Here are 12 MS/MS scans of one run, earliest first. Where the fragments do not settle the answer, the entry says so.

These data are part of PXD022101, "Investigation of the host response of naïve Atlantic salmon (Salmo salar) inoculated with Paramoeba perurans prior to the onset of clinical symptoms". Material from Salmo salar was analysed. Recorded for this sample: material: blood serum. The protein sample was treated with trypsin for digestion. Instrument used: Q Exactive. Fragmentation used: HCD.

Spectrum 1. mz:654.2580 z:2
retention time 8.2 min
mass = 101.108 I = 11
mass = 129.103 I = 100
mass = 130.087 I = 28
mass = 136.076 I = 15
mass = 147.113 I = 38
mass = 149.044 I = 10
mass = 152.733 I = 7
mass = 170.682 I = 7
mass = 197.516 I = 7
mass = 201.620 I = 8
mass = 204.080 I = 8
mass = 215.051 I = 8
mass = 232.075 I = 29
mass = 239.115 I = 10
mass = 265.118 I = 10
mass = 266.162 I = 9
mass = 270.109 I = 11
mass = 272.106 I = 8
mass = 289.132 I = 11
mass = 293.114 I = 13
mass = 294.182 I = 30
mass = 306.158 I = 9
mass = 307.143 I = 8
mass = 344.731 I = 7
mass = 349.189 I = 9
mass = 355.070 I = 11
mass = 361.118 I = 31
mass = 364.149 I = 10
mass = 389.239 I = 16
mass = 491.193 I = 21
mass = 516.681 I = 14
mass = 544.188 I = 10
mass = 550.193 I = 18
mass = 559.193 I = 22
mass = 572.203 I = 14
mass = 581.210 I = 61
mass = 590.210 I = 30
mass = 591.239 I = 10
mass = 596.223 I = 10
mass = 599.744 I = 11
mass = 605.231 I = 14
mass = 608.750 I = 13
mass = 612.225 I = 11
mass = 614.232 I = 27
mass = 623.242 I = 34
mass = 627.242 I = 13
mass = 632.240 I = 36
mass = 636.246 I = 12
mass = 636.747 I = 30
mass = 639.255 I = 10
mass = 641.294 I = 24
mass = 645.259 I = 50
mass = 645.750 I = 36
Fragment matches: y1 at 147.113; y3 at 389.239; y10 2+ at 590.210; b2 at 289.132; b4 at 491.193; b9 2+ at 516.681; b10 2+ at 581.210; y1-H2O at 129.103; y1-NH3 at 130.087; y5-NH3 at 612.225; b2-NH3 at 272.106; b10-H2O 2+ at 572.203; a1 at 101.108; parent-H2O 2+ at 645.259; parent-NH3 2+ at 645.750
Peptide candidates:
  KC(cam)SDSTSDLEK with a calcium ion in place of two protons (+37.947 Da); the site is not settled (confidence 90%)

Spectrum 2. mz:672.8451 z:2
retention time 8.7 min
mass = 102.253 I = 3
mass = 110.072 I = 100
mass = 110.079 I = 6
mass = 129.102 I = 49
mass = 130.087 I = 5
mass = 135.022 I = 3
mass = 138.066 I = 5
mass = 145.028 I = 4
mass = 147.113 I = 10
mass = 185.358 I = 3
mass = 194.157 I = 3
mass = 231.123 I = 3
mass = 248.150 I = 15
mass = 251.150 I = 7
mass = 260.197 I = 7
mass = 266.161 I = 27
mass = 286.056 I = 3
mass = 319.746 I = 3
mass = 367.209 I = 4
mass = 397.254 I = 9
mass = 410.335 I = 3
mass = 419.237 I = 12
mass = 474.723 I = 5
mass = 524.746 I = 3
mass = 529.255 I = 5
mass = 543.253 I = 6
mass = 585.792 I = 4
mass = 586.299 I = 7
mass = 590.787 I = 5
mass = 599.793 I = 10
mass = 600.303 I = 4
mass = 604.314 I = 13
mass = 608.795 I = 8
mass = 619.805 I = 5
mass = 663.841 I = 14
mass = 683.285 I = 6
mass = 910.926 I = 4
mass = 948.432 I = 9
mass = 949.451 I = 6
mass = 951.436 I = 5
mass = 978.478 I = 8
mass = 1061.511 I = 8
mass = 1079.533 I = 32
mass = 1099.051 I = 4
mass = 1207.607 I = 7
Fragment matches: y1 at 147.113; y2 at 260.197; y3 at 397.254; y8 at 978.478; y9 at 1079.533; y10 at 1207.607; y10 2+ at 604.314; b2 at 266.161; b3 at 367.209; b8 at 948.432; b8 2+ at 474.723; b9 2+ at 543.253; b10 2+ at 599.793; y1-H2O at 129.102; y1-NH3 at 130.087; y9-H2O at 1061.511; b2-H2O at 248.150; b10-H2O 2+ at 590.787; parent-H2O 2+ at 663.841; internal HL at 251.150; imm. H at 110.072
Peptide candidates:
  HKTTITEDHLK and a sodium ion in place of a proton (+21.982 Da), position not fixed by the fragments (confidence 90%)

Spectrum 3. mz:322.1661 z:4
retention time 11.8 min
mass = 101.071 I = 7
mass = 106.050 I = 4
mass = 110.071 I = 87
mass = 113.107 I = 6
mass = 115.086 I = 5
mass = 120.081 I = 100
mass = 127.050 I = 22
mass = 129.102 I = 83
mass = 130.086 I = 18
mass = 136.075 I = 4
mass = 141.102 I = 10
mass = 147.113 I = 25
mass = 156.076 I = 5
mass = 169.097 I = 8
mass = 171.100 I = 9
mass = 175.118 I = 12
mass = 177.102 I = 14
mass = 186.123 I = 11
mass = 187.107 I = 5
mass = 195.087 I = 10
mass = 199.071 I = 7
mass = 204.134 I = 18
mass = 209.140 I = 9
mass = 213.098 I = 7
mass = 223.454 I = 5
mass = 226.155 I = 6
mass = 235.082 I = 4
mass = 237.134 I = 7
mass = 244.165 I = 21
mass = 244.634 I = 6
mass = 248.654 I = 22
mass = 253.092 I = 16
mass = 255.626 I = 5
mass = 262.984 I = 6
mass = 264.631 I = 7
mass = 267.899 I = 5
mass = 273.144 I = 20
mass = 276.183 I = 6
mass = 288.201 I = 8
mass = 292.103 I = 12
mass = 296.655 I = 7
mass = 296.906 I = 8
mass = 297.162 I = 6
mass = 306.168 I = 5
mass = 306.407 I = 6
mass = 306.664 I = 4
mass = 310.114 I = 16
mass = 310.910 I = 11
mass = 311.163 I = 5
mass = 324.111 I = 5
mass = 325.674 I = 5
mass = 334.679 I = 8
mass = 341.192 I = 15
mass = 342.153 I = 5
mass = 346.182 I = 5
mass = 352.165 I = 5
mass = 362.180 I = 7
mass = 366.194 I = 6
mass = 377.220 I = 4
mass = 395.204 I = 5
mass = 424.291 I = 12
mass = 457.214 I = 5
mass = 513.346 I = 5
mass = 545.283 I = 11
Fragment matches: y1 at 147.113; y2 at 204.134; y3 at 341.192; y3 2+ at 171.100; y4 2+ at 244.634; y5 at 545.283; y5 2+ at 273.144; b3 at 310.114; y1-H2O at 129.102; y1-NH3 at 130.086; y2-H2O at 186.123; y2-NH3 at 187.107; y5-NH3 2+ at 264.631; b3-H2O at 292.103; b6-H2O 2+ at 362.180; internal HG at 195.087; internal HV-CO at 209.140; internal HV at 237.134; internal DH at 253.092; internal GFH at 342.153; imm. H at 110.071; imm. F at 120.081
Peptide candidates:
  GDHVFK(cam)GFHGK (confidence 70%)

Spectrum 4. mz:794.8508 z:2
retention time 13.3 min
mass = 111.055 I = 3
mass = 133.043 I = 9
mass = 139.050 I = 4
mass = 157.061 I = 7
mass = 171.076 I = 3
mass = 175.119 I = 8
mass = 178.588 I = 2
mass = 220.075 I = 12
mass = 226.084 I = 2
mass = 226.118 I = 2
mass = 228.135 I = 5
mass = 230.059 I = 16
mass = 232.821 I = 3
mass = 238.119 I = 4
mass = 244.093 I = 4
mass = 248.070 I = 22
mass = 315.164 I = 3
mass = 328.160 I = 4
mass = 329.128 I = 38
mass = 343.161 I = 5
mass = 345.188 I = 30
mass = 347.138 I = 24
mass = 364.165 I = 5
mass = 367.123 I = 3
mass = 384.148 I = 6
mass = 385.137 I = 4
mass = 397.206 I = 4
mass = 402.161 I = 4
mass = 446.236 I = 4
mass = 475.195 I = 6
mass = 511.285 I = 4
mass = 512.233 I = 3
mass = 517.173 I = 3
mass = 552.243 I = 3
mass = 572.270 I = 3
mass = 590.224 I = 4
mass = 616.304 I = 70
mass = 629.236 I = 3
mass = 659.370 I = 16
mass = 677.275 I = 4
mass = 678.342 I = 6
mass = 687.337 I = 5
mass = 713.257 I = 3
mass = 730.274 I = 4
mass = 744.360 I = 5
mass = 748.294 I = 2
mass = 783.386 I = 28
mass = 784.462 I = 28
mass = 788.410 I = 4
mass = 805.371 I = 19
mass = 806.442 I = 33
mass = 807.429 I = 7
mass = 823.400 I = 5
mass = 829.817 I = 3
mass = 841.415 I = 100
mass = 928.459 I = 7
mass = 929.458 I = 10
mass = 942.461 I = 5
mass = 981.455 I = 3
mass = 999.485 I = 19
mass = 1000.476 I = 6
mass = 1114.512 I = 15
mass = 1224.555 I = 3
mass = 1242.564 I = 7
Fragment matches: y1 at 175.119; y3 at 345.188; y4 at 446.236; y6 at 616.304; y7 at 687.337; y8 at 744.360; y9 at 841.415; y10 at 942.461; y11 at 999.485; y12 at 1114.512; y13 at 1242.564; b2 at 248.070; b3 at 347.138; b4 at 475.195; b5 at 590.224; b7 at 748.294; y3-NH3 at 328.160; y9-H2O at 823.400; y13-H2O at 1224.555; b2-H2O at 230.059; b3-H2O at 329.128; b6-H2O at 629.236; b7-H2O at 730.274; a1 at 133.043; a2 at 220.075; internal P(ox)G at 171.076; internal PGA at 226.118; internal VQ at 228.135; internal QD at 244.093; internal SVQ at 315.164; internal VQD at 343.161; internal QDGT at 402.161
Peptide candidates:
  C(cam)SVQDGTPGAP(ox)GTP(ox)GR (confidence 75%)

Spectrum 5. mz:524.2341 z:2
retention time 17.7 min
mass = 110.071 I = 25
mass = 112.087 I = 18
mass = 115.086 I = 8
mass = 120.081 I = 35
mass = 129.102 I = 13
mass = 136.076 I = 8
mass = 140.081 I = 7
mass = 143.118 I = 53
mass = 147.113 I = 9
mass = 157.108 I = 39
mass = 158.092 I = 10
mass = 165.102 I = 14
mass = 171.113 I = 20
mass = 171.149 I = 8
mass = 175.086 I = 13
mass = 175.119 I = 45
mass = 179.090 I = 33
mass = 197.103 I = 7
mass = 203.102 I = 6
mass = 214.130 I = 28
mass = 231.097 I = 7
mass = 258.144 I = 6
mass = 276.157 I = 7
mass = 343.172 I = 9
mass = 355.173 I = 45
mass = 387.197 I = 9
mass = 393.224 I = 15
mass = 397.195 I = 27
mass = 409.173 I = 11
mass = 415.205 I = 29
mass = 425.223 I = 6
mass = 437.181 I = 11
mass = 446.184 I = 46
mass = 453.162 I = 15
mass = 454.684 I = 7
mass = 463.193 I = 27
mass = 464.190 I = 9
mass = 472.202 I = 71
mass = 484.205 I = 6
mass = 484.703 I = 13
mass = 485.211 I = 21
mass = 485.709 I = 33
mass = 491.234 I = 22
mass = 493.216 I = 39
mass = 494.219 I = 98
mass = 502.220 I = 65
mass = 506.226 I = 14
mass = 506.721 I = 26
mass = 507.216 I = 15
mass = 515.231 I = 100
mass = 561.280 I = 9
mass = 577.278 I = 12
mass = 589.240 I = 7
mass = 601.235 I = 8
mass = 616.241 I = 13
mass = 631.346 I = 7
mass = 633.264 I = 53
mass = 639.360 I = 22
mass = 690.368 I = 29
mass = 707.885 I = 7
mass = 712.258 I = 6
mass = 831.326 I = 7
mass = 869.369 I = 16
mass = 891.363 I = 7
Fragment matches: y1 at 175.119; y3 at 393.224; y7 at 891.363; y7 2+ at 446.184; b3 at 387.197; b7 2+ at 437.181; y1-H2O at 157.108; y1-NH3 at 158.092; parent-H2O 2+ at 515.231; imm. R-NH3 at 112.087; imm. F at 120.081
Peptide candidates:
  RTEMDAFR with a sodium ion in place of a proton (+21.982 Da) (unlocalised) (confidence 25%)

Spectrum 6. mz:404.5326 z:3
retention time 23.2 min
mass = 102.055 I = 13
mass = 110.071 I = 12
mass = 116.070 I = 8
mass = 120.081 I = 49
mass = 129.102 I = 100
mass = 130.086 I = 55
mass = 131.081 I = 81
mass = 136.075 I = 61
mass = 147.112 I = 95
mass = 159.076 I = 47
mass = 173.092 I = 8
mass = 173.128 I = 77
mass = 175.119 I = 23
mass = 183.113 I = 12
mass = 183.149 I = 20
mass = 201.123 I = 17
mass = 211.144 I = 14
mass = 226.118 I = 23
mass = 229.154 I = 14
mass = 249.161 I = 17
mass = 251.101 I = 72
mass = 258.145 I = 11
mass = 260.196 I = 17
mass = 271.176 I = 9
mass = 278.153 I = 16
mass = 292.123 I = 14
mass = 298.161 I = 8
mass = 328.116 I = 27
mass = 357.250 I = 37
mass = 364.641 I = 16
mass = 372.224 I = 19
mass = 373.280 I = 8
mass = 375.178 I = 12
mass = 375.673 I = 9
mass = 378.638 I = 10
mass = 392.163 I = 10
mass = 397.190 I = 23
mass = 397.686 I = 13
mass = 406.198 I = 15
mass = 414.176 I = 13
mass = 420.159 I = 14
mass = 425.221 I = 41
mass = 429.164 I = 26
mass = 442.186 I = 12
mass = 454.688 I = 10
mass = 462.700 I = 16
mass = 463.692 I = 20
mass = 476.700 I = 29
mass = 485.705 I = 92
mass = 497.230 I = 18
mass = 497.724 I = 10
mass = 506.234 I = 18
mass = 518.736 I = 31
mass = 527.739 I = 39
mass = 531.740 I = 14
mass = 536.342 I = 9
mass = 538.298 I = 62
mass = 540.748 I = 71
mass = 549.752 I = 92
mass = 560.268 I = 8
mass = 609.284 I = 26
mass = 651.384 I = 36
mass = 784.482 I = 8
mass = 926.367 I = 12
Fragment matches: y1 at 147.112; y2 at 260.196; y3 at 357.250; y7 2+ at 406.198; y9 2+ at 506.234; y10 2+ at 549.752; b2 at 201.123; y1-H2O at 129.102; y1-NH3 at 130.086; y7-H2O 2+ at 397.190; y7-NH3 2+ at 397.686; y9-H2O 2+ at 497.230; y9-NH3 2+ at 497.724; y10-H2O 2+ at 540.748; b2-H2O at 183.113; a2 at 173.128; imm. E at 102.055
Peptide candidates:
  ISAETDTVPLK plus a calcium ion in place of two protons (+37.947 Da), site not determined (confidence 90%)

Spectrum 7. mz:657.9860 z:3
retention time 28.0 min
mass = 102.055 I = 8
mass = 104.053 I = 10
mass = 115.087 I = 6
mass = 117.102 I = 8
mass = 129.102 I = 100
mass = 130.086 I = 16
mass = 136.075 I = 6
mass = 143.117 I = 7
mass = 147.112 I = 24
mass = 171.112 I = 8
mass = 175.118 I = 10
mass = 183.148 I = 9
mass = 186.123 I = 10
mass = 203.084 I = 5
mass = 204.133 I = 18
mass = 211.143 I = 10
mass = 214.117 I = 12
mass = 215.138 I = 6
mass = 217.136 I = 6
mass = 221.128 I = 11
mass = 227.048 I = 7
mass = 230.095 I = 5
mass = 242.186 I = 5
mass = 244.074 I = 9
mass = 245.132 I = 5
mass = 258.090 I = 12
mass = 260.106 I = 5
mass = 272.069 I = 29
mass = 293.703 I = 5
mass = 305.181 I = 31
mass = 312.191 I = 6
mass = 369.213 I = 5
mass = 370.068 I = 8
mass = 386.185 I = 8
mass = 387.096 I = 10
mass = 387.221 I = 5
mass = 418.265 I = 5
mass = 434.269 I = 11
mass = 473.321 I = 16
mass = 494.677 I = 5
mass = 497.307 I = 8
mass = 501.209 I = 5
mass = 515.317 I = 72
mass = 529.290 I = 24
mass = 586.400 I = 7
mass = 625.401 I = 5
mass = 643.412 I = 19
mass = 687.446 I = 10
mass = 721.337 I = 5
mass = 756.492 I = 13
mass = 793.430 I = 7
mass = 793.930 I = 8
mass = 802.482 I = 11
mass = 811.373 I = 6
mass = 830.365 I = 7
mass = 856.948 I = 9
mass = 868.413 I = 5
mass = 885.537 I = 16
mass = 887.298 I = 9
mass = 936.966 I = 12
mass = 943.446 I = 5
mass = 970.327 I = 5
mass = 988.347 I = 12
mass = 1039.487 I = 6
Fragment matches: y1 at 147.112; y2 at 204.133; y3 at 305.181; y4 at 418.265; y5 at 515.317; y6 at 643.412; y7 at 756.492; y8 at 885.537; y14 2+ at 793.430; y14 3+ at 529.290; b2 at 272.069; b3 at 387.096; b7 at 887.298; b8 at 988.347; b8 2+ at 494.677; y1-H2O at 129.102; y1-NH3 at 130.086; y2-H2O at 186.123; y5-H2O at 497.307; y6-H2O at 625.401; y8-H2O 2+ at 434.269; b3-NH3 at 370.068; b8-H2O at 970.327; a2 at 244.074; internal PI-CO at 183.148; internal PI at 211.143; internal IT at 215.138; internal PC(cam)-CO at 230.095; internal IK at 242.186; internal PC(cam) at 258.090; internal PIT at 312.191; internal PITG at 369.213; internal PC(cam)K at 386.185; internal DPC(cam)K at 501.209; imm. E at 102.055; y14 2+ isotope at 793.930
Peptide candidates:
  C(cam)Q(-nh3)DPC(cam)KDTVEIKPITGK (confidence 75%)

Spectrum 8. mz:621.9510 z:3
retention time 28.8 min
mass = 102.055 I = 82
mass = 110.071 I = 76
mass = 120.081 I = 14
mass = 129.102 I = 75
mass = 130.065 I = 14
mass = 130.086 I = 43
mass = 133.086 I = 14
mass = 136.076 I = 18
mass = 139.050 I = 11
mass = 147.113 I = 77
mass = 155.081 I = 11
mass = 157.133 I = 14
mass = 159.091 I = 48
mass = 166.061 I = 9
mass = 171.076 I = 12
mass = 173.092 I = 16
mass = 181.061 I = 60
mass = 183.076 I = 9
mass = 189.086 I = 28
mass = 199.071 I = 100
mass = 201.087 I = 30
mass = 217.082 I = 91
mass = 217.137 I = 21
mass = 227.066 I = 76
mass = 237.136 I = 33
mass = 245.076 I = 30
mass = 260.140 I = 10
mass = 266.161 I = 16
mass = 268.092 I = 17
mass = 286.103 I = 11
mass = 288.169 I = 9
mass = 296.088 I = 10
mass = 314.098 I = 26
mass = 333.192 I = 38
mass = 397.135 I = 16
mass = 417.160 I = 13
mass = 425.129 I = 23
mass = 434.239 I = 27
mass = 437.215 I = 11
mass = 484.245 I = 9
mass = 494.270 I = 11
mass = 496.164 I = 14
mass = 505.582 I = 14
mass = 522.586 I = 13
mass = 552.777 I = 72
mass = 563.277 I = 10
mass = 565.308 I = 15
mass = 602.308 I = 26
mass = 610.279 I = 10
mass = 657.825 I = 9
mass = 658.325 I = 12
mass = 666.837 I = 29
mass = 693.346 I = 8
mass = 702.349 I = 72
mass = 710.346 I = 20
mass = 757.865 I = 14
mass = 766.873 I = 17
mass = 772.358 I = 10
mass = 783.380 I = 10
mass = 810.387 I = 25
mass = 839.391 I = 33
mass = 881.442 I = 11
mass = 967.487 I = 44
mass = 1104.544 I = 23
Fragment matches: y1 at 147.113; y2 at 333.192; y3 at 434.239; y4 at 563.277; y5 at 710.346; y6 at 839.391; y7 at 967.487; y7 2+ at 484.245; y8 at 1104.544; y8 2+ at 552.777; y9 2+ at 602.308; y10 2+ at 666.837; y11 2+ at 702.349; y12 2+ at 766.873; y13 2+ at 810.387; b2 at 245.076; y1-H2O at 129.102; y1-NH3 at 130.086; y10-H2O 2+ at 657.825; y10-NH3 2+ at 658.325; y11-H2O 2+ at 693.346; y12-H2O 2+ at 757.865; b2-H2O at 227.066; b3-H2O at 314.098; a1 at 102.055; a2 at 217.082; internal EA-CO at 173.092; internal EA-H2O at 183.076; internal EA at 201.087; internal VH at 237.136; internal HK at 266.161; internal SEAE at 417.160; internal AEVH at 437.215; internal EVHK at 494.270; imm. H at 110.071; imm. F at 120.081; imm. W at 159.091
Peptide candidates:
  EDSEAEVHKEFETWK (confidence 99%)

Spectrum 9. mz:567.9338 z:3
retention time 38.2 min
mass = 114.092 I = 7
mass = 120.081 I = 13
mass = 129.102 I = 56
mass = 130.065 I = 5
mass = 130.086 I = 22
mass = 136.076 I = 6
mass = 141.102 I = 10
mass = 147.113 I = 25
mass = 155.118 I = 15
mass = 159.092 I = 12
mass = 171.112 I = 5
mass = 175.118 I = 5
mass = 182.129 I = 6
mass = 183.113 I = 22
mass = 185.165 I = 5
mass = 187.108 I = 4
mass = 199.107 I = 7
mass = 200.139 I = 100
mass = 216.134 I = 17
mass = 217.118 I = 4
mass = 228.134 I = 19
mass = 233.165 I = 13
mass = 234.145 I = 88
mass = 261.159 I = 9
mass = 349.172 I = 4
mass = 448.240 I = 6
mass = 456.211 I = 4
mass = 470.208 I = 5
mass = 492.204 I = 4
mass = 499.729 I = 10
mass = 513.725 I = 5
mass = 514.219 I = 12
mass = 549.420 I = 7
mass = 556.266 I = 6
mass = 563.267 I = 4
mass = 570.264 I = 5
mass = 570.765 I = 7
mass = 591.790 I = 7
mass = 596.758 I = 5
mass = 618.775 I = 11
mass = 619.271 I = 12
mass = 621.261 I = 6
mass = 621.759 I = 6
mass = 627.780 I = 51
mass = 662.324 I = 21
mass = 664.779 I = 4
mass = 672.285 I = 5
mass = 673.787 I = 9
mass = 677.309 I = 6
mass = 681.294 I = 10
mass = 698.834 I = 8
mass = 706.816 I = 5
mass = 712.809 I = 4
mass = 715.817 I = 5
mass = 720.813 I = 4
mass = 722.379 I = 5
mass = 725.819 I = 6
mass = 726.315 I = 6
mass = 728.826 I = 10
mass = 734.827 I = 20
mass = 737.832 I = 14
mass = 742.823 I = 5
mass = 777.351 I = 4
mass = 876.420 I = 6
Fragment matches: y1 at 147.113; y2 at 234.145; y3 at 349.172; y4 at 448.240; y5 at 563.267; y12 2+ at 681.294; y13 2+ at 737.832; b2 at 228.134; y1-H2O at 129.102; y1-NH3 at 130.086; y2-H2O at 216.134; y2-NH3 at 217.118; y11-H2O 2+ at 621.759; y12-H2O 2+ at 672.285; y13-H2O 2+ at 728.826; a2 at 200.139
Peptide candidates:
  NILTTTEQSLDVDSK + a calcium ion in place of two protons (+37.947 Da) (site open) (confidence 90%)

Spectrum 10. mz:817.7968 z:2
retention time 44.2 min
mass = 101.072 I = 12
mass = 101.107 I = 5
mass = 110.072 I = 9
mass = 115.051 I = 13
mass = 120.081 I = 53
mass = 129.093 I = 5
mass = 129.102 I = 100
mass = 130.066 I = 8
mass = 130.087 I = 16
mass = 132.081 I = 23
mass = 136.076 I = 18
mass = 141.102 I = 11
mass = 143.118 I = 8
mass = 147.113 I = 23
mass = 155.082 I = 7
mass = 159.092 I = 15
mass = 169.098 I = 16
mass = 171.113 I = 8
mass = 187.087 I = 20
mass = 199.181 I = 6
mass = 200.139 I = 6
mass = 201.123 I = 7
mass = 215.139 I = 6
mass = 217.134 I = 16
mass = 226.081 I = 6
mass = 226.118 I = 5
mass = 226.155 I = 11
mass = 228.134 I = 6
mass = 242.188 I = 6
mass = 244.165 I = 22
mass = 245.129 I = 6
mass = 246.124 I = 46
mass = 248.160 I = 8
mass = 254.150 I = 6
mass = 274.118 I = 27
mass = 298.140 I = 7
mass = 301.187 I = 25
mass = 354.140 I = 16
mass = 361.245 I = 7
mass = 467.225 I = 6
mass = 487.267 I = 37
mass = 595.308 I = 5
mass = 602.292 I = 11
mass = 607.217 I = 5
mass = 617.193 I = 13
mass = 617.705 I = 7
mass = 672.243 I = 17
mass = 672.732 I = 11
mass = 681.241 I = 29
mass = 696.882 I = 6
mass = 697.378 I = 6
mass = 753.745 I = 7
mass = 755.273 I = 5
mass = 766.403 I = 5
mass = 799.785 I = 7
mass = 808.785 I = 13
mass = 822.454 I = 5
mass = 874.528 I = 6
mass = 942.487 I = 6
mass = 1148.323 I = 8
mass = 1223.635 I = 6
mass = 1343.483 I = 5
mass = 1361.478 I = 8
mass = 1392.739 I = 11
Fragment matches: y1 at 147.113; y2 at 244.165; y3 at 301.187; y4 at 487.267; y5 at 602.292; y6 at 755.273; y11 at 1361.478; y11 2+ at 681.241; b2 at 274.118; b9 at 1148.323; y1-H2O at 129.102; y1-NH3 at 130.087; y2-H2O at 226.155; y11-H2O 2+ at 672.243; y11-NH3 2+ at 672.732; a2 at 246.124; parent-H2O 2+ at 808.785; internal GP at 155.082; internal PF-CO at 217.134; internal PF at 245.129; internal PFC(cam)SD at 607.217; imm. K at 101.107; imm. F at 120.081; imm. W at 159.092
Peptide candidates:
  SWPFC(cam)SDDDWGPK, carrying a calcium ion in place of two protons (+37.947 Da) at an undetermined site (confidence 90%)

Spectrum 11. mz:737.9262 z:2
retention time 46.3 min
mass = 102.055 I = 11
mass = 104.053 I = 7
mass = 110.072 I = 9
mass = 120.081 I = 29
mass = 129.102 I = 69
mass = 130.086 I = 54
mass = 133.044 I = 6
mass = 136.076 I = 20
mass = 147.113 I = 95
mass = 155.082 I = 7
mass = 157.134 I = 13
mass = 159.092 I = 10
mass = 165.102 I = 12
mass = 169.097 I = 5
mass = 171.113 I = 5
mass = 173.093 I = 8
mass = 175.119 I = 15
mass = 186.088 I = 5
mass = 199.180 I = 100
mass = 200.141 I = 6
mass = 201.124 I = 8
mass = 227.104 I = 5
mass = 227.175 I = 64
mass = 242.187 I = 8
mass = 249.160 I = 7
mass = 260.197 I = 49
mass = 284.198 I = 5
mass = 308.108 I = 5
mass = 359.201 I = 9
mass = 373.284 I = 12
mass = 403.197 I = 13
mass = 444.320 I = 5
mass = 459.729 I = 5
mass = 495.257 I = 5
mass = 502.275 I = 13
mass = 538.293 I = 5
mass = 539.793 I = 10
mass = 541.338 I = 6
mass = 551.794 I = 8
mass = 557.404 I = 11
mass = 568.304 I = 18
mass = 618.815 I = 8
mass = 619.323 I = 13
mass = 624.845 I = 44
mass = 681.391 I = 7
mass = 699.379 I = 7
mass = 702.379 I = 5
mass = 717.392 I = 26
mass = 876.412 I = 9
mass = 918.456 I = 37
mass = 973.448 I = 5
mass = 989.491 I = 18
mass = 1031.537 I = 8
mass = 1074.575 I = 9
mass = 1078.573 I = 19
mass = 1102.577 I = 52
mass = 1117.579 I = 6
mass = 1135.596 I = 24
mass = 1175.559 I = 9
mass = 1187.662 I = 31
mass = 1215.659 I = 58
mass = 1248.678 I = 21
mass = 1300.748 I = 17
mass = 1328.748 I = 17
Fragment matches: y1 at 147.113; y2 at 260.197; y3 at 373.284; y4 at 444.320; y5 at 557.404; y10 at 1078.573; y10 2+ at 539.793; y11 at 1135.596; y11 2+ at 568.304; y12 at 1248.678; y12 2+ at 624.845; y13 2+ at 681.391; b2 at 227.175; b7 at 702.379; b9 at 918.456; b10 at 1031.537; b11 at 1102.577; b12 at 1215.659; b13 at 1328.748; y1-H2O at 129.102; y1-NH3 at 130.086; y2-H2O at 242.187; y11-H2O at 1117.579; a2 at 199.180; a11 at 1074.575; a12 at 1187.662; a13 at 1300.748; internal GP at 155.082; internal LG at 171.113; internal ILG at 284.198
Peptide candidates:
  LILGPGETDIALLK with a sodium ion in place of a proton (+21.982 Da); the site is not settled (confidence 90%)

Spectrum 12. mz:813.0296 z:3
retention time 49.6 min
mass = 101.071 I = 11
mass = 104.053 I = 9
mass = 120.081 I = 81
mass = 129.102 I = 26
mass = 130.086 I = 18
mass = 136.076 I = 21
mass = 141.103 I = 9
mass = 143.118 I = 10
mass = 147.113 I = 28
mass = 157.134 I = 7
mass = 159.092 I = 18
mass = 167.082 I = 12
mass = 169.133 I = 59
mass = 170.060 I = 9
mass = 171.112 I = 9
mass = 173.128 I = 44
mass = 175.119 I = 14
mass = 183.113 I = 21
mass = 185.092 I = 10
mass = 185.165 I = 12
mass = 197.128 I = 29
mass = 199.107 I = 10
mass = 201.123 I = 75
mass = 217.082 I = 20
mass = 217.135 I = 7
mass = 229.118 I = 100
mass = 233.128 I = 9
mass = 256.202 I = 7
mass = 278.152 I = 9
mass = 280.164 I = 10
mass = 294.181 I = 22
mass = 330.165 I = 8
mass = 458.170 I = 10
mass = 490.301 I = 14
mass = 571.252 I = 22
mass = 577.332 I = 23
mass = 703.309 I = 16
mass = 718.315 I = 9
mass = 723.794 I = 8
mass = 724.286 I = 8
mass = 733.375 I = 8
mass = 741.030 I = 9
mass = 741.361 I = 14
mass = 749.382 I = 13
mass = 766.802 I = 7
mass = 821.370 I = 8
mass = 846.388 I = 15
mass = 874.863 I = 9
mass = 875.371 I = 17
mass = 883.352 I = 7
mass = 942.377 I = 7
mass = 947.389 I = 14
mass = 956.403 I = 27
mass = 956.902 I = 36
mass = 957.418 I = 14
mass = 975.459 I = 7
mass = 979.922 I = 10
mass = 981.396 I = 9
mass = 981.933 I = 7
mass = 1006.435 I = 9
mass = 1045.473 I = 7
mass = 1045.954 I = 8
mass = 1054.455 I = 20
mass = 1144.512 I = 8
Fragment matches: y1 at 147.113; y2 at 294.181; y3 2+ at 197.128; y4 at 490.301; y5 at 577.332; y7 at 749.382; y16 2+ at 874.863; y17 2+ at 956.403; y19 2+ at 1054.455; y19 3+ at 703.309; b2 at 229.118; b3 at 330.165; y1-H2O at 129.102; y1-NH3 at 130.086; y5-H2O 2+ at 280.164; y17-H2O 2+ at 947.389; y19-NH3 2+ at 1045.954; a2 at 201.123; internal SP-H2O at 167.082; internal TP-CO at 171.112; internal SP at 185.092; internal TP at 199.107; internal DT at 217.082; imm. M at 104.053; imm. F at 120.081; imm. Y at 136.076; y16 2+ isotope at 875.371; y17 2+ isotope at 956.902
Peptide candidates:
  IDTPVYTTDMAAELEGDSPVFK plus a calcium ion in place of two protons (+37.947 Da), site not determined (confidence 40%)